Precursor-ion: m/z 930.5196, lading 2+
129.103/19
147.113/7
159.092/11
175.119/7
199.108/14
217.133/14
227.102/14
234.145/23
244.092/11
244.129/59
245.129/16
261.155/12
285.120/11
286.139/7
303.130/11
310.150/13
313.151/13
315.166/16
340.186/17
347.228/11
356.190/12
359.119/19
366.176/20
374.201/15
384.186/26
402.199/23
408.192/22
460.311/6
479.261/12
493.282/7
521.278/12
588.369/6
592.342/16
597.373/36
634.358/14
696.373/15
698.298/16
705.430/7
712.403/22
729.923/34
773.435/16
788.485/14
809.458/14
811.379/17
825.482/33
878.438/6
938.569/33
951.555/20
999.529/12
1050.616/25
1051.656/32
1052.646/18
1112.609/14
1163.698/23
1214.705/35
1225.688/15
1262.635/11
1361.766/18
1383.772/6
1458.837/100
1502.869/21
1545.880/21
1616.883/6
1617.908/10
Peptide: SGVASPFYLIIDHLISK
Reliability: confident
Precursor mass error: +2.9 ppm | Species: Homo sapiens
Explained peaks:
m/z 1458.837: y12
m/z 244.129: b3
m/z 597.373: y5
m/z 1214.705: y10
m/z 729.923: y12^2
m/z 825.482: y7
m/z 938.569: y8
m/z 1051.656: y9
m/z 384.186: b5-H2O
m/z 402.199: b5
m/z 234.145: y2
m/z 408.192: int PFY
m/z 712.403: y6
m/z 1545.880: y13
m/z 366.176: int IDH
m/z 129.103: y1-H2O
m/z 1361.766: y11
m/z 315.166: b4
m/z 773.435: y13^2
m/z 245.129: int PF
m/z 374.201: a5
m/z 217.133: int PF-CO
m/z 634.358: int PFYLI
m/z 479.261: int IIDH
m/z 521.278: int PFYL
m/z 347.228: y3
m/z 147.113: y1
m/z 460.311: y4
m/z 1616.883: y14

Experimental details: The material is from Homo sapiens. Sample conditions: strain: LoVo. Method used for fragmentation: HCD.